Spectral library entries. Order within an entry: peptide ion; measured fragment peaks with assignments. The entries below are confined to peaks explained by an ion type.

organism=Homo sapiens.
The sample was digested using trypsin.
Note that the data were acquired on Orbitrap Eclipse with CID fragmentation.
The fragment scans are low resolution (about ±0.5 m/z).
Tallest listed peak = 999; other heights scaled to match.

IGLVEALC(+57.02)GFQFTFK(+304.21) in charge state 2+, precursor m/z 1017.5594
451.3, 394 = y1; 598.4, 439 = y2; 696.4, 219 = b7; 699.4, 654 = y3;
838.5, 234 = b8-H2O; 846.5, 762 = y4; 847.4, 193 = y4 iso1; 856.5, 220 = b8;
956.6, 181 = y5-H2O; 957.5, 294 = y5-NH3; 974.6, 850 = y5; 1060.5, 330 = b10;
1178.6, 835 = y7; 1179.6, 309 = y7 iso1; 1188.7, 405 = b11; 1335.6, 468 = b12;
1336.7, 199 = b12 iso1; 1338.6, 999 = y8; 1339.6, 204 = y8 iso1; 1419.7, 201 = b13-NH3;
1451.8, 296 = y9; 1522.7, 232 = y10
Assignment confidence: near certain, 99%